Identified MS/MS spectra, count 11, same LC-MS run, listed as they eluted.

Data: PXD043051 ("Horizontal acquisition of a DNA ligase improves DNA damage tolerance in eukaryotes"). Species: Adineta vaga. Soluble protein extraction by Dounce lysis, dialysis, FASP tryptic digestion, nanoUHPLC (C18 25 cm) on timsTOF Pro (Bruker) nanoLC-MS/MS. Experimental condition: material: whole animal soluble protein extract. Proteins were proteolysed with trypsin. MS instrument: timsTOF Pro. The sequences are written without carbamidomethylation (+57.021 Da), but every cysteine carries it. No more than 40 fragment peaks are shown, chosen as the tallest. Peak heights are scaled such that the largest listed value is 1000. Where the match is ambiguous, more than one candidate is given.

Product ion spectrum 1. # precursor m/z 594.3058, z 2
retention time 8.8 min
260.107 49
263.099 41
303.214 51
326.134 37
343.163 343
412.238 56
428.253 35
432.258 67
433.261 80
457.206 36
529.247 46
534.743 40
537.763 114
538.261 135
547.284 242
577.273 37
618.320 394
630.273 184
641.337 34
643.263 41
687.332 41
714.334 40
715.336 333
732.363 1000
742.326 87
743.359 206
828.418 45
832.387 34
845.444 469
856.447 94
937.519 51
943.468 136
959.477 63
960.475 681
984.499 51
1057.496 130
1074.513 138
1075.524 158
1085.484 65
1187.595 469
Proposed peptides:
* LNDLNADEKR | high, 99%
Peak assignments:
ion	m/z
y2	303.214
b3-NH3	326.134
b3	343.163
y3	432.258
int. NDLN	457.206
y9-NH3 2+	529.247
y9 2+	537.763
y9 2+ isotope	538.261
y4	547.284
y5	618.320
y6-NH3	715.336
y6	732.363
y7-NH3	828.418
y7	845.444
y8	960.475
y9-NH3	1057.496
y9	1074.513
y9 isotope	1075.524
precursor	1187.595

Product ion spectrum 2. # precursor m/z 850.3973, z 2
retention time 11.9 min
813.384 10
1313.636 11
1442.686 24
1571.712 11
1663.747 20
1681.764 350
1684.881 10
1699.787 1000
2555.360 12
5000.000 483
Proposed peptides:
* QEEDKEKYETLCK | fairly high, 90%
Peak assignments:
ion	m/z
y6	813.384
y10	1313.636
y11	1442.686
y12	1571.712
precursor	1699.787

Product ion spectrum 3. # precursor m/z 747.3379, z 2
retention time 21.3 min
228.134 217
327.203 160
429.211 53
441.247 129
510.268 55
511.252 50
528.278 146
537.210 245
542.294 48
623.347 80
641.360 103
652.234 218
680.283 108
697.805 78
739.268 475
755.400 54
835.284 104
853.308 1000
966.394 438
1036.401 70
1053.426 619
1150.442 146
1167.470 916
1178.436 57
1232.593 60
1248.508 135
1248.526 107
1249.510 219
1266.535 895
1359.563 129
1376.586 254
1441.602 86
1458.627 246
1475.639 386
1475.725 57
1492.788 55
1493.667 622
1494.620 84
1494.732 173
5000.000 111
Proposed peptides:
* VQVNSLNSDSCDR | high, 99%
Peak assignments:
ion	m/z
b2	228.134
b3	327.203
int. QVNS	429.211
b4	441.247
b5-H2O	510.268
b5-NH3	511.252
b5	528.278
y4	537.210
b6-H2O	623.347
b6	641.360
y5	652.234
y12 2+	697.805
y6	739.268
b7	755.400
y7	853.308
y8	966.394
y9-NH3	1036.401
y9	1053.426
y10-NH3	1150.442
y10	1167.470
y11-H2O	1248.526
y11-NH3	1249.510
y11	1266.535
y12-H2O	1376.586
precursor	1493.667

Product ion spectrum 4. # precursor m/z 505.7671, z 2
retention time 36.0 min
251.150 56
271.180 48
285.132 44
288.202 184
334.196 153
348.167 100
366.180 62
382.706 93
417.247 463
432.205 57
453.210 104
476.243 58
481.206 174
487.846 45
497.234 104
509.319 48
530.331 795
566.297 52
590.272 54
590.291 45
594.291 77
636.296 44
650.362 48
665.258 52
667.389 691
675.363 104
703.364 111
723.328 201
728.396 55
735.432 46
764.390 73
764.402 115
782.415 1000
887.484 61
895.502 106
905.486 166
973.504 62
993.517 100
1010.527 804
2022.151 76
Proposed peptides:
* DLDHIELR | high, 99%
Peak assignments:
ion	m/z
int. HI	251.150
y2-NH3	271.180
y2	288.202
y5 2+	334.196
int. LDH	366.180
y6-H2O 2+	382.706
y3	417.247
a4	453.210
b4	481.206
y4	530.331
a5	566.297
b5	594.291
y5-NH3	650.362
y5	667.389
b6	723.328
y6-H2O	764.402
y6	782.415
y7	895.502
precursor	1010.527

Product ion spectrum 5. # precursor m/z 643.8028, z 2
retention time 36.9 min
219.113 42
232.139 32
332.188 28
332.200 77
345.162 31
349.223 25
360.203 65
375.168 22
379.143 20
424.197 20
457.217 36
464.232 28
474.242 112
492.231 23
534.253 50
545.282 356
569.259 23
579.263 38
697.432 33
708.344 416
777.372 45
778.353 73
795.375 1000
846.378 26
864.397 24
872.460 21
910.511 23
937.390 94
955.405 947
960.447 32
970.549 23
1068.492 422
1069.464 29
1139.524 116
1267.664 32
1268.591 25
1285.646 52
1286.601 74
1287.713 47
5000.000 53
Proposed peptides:
* FALCSYANQGR | high, 99%
Peak assignments:
ion	m/z
b2	219.113
y2	232.139
b3	332.200
int. ALC	345.162
y3	360.203
y4-NH3	457.217
a4	464.232
y4	474.242
b4	492.231
y5	545.282
b5	579.263
y6	708.344
y7-H2O	777.372
y7-NH3	778.353
y7	795.375
y8-H2O	937.390
y8	955.405
y9	1068.492
y10	1139.524
precursor	1286.601

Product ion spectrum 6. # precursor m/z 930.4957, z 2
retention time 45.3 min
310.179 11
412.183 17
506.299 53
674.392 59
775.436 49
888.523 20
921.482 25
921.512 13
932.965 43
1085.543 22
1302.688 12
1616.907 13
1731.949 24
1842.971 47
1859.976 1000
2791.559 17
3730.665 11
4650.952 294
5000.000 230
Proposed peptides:
* ENSVKDDALITPAPVYK | fairly high, 90%
Peak assignments:
ion	m/z
y2	310.179
b4-H2O	412.183
y4	506.299
y6	674.392
y7	775.436
y8	888.523
precursor-H2O 2+	921.482
b10	1085.543
y12	1302.688
y15	1616.907
precursor	1859.976

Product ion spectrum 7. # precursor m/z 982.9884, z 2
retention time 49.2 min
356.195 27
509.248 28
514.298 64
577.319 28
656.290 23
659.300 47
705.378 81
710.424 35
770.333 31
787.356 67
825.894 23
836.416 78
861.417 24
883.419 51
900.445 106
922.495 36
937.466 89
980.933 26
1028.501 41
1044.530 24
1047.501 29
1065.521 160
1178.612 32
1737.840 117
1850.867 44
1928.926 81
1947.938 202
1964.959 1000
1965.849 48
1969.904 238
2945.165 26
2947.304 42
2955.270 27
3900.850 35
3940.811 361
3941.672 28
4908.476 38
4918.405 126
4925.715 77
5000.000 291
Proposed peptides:
* LNQSTDQIQTMQSELTK | high, 99%
Peak assignments:
ion	m/z
b3	356.195
y5	577.319
b6	659.300
y6	705.378
b7-NH3	770.333
b7	787.356
y7	836.416
b8-NH3	883.419
b8	900.445
y8	937.466
b9	1028.501
y9-H2O	1047.501
y9	1065.521
y10	1178.612
y15	1737.840
precursor	1964.959

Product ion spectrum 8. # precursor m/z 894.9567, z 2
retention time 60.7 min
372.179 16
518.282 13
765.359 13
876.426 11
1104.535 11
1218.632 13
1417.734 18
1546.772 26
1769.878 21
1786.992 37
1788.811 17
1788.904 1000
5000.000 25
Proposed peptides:
* LEELSLWDREEELK | fairly high, 90%
Peak assignments:
ion	m/z
b3	372.179
y4	518.282
b12 2+	765.359
y8	1104.535
y11	1417.734
y12	1546.772
precursor	1788.904

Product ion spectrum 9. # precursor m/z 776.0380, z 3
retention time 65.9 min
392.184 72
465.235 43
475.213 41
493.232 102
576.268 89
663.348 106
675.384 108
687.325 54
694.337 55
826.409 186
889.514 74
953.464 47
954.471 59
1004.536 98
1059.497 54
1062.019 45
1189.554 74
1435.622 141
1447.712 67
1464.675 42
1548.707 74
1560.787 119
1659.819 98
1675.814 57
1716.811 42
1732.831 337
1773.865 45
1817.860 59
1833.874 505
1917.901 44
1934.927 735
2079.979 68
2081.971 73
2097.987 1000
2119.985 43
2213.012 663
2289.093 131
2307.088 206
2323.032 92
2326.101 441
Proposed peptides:
* IDYTTGDLHENLQYWTAASK | high, 99%
Peak assignments:
ion	m/z
b3	392.184
a4	465.235
b4-H2O	475.213
b4	493.232
b5-H2O	576.268
y6	663.348
y7	826.409
y8	954.471
y12	1447.712
y13	1560.787
y14	1675.814
y15	1732.831
y16	1833.874
y17-NH3	1917.901
y17	1934.927
y18-H2O	2079.979
y18	2097.987
y19	2213.012
precursor	2326.101

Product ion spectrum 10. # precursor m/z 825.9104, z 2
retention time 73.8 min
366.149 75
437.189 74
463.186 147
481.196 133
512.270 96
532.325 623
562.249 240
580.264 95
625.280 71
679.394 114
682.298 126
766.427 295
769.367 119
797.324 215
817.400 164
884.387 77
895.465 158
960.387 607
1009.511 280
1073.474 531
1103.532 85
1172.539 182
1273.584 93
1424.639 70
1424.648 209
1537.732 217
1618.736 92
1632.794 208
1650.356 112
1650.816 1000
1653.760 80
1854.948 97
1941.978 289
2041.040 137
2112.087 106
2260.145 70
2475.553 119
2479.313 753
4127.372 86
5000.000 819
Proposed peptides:
* LLGDNENESFPIFR | high, 99%
Peak assignments:
ion	m/z
y4	532.325
b6-NH3	625.280
y5	679.394
y6	766.427
y13 2+	769.367
precursor-NH3 2+	817.400
y7	895.465
y8	1009.511
y12	1424.648
y13	1537.732
precursor	1650.816

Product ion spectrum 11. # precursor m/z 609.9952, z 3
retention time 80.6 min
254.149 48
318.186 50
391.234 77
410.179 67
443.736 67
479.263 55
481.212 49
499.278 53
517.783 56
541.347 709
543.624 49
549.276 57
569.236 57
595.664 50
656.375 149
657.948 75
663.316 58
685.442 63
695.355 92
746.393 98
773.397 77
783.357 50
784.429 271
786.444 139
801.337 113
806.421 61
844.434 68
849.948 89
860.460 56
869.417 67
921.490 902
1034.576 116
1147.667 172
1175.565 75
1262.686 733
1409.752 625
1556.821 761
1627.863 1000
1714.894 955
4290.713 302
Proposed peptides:
* LSAFFDIIHQDPVIGR | high, 99%
Peak assignments:
ion	m/z
b3-H2O	254.149
int. DIIH	479.263
int. AFFD	481.212
y5	541.347
y6	656.375
b6-H2O	663.316
y7	784.429
y8	921.490
y9	1034.576
y10	1147.667
y11	1262.686
y12	1409.752
y13	1556.821
y14	1627.863
y15	1714.894